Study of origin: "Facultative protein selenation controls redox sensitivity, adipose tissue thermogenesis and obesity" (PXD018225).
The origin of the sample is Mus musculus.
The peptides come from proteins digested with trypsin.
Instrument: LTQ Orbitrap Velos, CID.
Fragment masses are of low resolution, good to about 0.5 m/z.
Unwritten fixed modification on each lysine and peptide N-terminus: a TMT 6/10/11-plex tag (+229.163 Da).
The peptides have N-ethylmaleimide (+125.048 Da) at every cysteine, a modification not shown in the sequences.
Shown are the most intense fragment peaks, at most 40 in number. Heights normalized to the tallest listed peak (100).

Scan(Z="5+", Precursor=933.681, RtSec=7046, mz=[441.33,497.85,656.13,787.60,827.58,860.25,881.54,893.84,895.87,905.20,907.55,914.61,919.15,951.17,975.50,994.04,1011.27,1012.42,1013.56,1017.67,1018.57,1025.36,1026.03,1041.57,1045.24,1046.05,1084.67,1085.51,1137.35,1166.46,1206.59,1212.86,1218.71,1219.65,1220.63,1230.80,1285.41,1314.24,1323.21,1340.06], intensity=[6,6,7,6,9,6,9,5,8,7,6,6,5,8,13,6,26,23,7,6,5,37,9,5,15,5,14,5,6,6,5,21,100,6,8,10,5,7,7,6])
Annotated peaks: 1218.71 y27(3+), 1011.27 y14(2+), 1084.67 y15(2+), 975.50 y7, 881.54 b7-18, 1220.63 b10-18, 905.20 y12(2+)
Proposed peptide: QGANIVSLPECFNSPYGTTYFPDYAEKIPGESTQK (90%)
PTMs: only the fixed ones
Theoretical neutral mass: 4663.3401 Da
Explained intensity: 38%
From protein: Omega-amidase NIT2 (Nit2, Q9JHW2)
Protein's organism: Mus musculus
Precursor neutral mass: 4663.369 Da
Order not fixed by the main ion series: Q1-L8, P9-Y20, P22-D23, Y24-I28, P29-K35